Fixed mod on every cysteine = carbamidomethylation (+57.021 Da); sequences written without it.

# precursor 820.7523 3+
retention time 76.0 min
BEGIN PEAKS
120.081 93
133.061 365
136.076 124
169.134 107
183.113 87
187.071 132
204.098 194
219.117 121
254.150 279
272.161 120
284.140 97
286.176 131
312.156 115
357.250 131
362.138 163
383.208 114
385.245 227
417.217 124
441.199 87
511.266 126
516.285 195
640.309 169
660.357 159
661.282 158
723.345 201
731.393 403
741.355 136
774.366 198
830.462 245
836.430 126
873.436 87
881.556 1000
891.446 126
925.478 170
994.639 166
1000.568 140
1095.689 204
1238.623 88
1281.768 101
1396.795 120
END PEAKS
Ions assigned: 660.357 (y6), 731.393 (y7 +A), 830.462 (y8 +V), 1000.568 (y10 +GL), 891.446 (b8), 661.282 (b6-H2O), 774.366 (b7-H2O), 873.436 (b8-H2O), 312.156 (internal PVD), 441.199 (internal PVDE), 136.076 (imm. Y)
Possible peptides:
1. N[+0.9840]GYELTIVPVDEEGLVAVEDVAK (55%)
2. anything else (45%)
Observed mass: 2459.235 Da

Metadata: The protein sample was treated with trypsin for digestion. Spectra from Orbitrap Exploris 480, fragmentation method HCD.